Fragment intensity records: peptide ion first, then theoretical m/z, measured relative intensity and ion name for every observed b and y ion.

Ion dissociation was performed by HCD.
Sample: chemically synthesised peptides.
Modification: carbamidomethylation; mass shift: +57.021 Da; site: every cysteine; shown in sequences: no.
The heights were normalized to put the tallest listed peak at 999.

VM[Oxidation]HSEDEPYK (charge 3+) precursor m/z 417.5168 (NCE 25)
productMz = 576.237 h = 999 annotation = y(9)^2
productMz = 407.229 h = 779 annotation = y(3)
productMz = 651.298 h = 320 annotation = y(5)
productMz = 358.139 h = 280 annotation = b(6)^2
productMz = 147.113 h = 210 annotation = y(1)
productMz = 204.118 h = 200 annotation = y(3)^2
productMz = 471.187 h = 190 annotation = b(8)^2
productMz = 715.272 h = 170 annotation = b(6)
productMz = 844.314 h = 160 annotation = b(7)
productMz = 422.661 h = 150 annotation = b(7)^2
productMz = 384.170 h = 140 annotation = b(3)
productMz = 300.626 h = 130 annotation = b(5)^2
productMz = 502.720 h = 130 annotation = y(8)^2
productMz = 310.176 h = 120 annotation = y(2)
productMz = 536.271 h = 120 annotation = y(4)
productMz = 867.373 h = 110 annotation = y(7)
productMz = 600.245 h = 70 annotation = b(5)
productMz = 780.341 h = 60 annotation = y(6)
productMz = 192.589 h = 30 annotation = b(3)^2
productMz = 236.105 h = 30 annotation = b(4)^2
productMz = 434.190 h = 30 annotation = y(7)^2
productMz = 247.111 h = 20 annotation = b(2)
productMz = 941.367 h = 10 annotation = b(8)

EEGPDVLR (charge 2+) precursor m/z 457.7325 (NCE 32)
productMz = 656.373 h = 999 annotation = y(6)
productMz = 502.298 h = 659 annotation = y(4)
productMz = 300.179 h = 500 annotation = y(5)^2
productMz = 288.203 h = 480 annotation = y(2)
productMz = 387.271 h = 390 annotation = y(3)
productMz = 599.351 h = 310 annotation = y(5)
productMz = 175.119 h = 250 annotation = y(1)
productMz = 328.690 h = 160 annotation = y(6)^2
productMz = 259.092 h = 80 annotation = b(2)
productMz = 785.415 h = 60 annotation = y(7)

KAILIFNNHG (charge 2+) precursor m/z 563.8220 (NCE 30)
productMz = 814.421 h = 999 annotation = y(7)
productMz = 588.253 h = 902 annotation = y(5)
productMz = 701.337 h = 816 annotation = y(6)
productMz = 927.505 h = 646 annotation = y(8)
productMz = 998.542 h = 524 annotation = y(9)
productMz = 313.223 h = 463 annotation = b(3)
productMz = 426.307 h = 427 annotation = b(4)
productMz = 200.139 h = 353 annotation = b(2)
productMz = 213.098 h = 305 annotation = y(2)
productMz = 441.184 h = 268 annotation = y(4)
productMz = 539.392 h = 256 annotation = b(5)
productMz = 914.546 h = 195 annotation = b(8)
productMz = 327.141 h = 158 annotation = y(3)
productMz = 526.306 h = 134 annotation = b(9)^2
productMz = 464.256 h = 49 annotation = y(8)^2